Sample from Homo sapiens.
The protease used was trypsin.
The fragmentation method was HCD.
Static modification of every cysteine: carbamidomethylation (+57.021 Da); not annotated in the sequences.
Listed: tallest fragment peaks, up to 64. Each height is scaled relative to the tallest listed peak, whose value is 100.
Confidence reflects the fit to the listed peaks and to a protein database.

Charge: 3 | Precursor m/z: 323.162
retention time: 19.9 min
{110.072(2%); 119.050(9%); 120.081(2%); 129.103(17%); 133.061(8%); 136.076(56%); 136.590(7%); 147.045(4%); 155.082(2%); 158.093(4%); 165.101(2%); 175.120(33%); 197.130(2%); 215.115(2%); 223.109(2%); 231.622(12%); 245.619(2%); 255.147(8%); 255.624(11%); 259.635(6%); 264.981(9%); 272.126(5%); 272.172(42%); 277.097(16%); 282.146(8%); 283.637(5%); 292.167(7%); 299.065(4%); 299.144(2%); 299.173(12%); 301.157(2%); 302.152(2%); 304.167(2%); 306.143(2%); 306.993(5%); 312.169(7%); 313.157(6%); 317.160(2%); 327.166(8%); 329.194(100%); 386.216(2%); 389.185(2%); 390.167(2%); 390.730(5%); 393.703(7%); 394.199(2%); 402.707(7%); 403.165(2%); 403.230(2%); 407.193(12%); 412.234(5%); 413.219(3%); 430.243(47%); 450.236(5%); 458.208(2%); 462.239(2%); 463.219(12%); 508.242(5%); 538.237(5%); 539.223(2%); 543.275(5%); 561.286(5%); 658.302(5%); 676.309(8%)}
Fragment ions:
mz,ion
136.076,immonium Y
136.590,y2++
155.082,internal-GP
158.093,y1-NH3
165.101,y3++
175.120,y1
255.147,y2-NH3
272.172,y2
292.167,b2
312.169,y3-NH3
317.160,precursor-H2O+++
329.194,y3
389.185,b3-H2O
390.167,b3-NH3
393.703,y7-H2O++
402.707,y7++
407.193,b3
412.234,y4-H2O
413.219,y4-NH3
430.243,y4
538.237,b4
543.275,y5-H2O
561.286,y5
658.302,y6-H2O
676.309,y6
Candidates: {"YKDMTGPR": "99%"}
Mods: none | Chemical formula: C41H66N12O13S | Intensity explained: 65% | Protein: Neurotrophin receptor-interacting factor homolog (ZNF274, Q96GC6) | Residues: 169-176 | Observed mass: 966.464 Da